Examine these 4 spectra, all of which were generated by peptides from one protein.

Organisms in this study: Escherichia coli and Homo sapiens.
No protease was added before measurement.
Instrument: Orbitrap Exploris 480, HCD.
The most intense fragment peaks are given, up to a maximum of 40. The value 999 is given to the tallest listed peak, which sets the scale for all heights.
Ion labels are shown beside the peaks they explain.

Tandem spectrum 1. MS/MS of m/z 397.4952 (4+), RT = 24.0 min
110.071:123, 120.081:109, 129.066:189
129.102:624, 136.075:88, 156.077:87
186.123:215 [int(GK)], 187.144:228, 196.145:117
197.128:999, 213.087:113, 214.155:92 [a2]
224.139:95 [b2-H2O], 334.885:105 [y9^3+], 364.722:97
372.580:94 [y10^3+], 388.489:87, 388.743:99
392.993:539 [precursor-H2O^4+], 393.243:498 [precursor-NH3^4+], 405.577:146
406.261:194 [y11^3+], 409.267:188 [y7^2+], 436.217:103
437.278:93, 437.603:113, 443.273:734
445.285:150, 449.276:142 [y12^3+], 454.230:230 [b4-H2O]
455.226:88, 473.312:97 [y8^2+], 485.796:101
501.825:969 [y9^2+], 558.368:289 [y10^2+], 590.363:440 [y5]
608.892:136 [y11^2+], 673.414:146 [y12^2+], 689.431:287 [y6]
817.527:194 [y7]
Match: QIETIGKKVSSKRI [0.99]

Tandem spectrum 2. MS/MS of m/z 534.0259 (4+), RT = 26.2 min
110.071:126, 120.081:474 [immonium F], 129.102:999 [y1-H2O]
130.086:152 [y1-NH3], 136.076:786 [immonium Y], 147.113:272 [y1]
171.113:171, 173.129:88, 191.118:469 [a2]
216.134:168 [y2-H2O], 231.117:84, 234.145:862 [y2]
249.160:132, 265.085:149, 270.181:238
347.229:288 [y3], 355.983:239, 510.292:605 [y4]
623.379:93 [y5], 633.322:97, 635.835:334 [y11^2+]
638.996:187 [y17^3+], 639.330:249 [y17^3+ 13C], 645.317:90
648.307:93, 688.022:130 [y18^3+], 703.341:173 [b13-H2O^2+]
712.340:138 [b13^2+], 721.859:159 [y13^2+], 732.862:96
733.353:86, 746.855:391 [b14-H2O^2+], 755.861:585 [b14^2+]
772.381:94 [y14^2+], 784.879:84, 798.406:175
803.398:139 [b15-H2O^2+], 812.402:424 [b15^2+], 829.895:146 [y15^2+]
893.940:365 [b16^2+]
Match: AFKKDTGDTRESSSIYISK [0.99]

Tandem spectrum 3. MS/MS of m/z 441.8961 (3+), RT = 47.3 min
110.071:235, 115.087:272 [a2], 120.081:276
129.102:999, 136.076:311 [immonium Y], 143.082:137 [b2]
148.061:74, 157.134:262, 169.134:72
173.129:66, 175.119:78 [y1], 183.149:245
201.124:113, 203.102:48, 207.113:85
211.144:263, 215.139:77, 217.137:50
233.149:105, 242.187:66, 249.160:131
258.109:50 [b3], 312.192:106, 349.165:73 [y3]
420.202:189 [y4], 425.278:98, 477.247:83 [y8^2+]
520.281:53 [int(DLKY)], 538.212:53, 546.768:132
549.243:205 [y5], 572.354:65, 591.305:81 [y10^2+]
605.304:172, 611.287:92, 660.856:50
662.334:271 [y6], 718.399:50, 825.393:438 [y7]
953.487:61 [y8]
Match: AADLKYIEACAR [0.99]

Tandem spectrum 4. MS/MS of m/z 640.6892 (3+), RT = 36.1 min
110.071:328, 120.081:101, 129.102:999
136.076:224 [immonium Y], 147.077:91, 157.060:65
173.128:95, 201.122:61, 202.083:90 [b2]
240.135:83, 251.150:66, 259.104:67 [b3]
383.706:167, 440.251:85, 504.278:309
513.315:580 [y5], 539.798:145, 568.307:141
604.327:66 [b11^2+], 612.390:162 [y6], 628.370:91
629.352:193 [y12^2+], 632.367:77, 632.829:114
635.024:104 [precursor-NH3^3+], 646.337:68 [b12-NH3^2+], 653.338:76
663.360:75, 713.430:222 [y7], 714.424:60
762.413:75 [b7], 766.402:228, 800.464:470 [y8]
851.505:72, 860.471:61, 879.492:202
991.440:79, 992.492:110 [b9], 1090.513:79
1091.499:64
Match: SNGYKIVTEKSTVPVRAA [0.99]

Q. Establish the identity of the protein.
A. UDP-glucose 6-dehydrogenase (UGDH, O60701, Homo sapiens).

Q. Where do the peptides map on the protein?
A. AADLKYIEACAR (103-114), SNGYKIVTEKSTVPVRAA (120-137), AFKKDTGDTRESSSIYISK (337-355), QIETIGKKVSSKRI (458-471).

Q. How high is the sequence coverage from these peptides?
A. 63 of 494 residues covered (13%).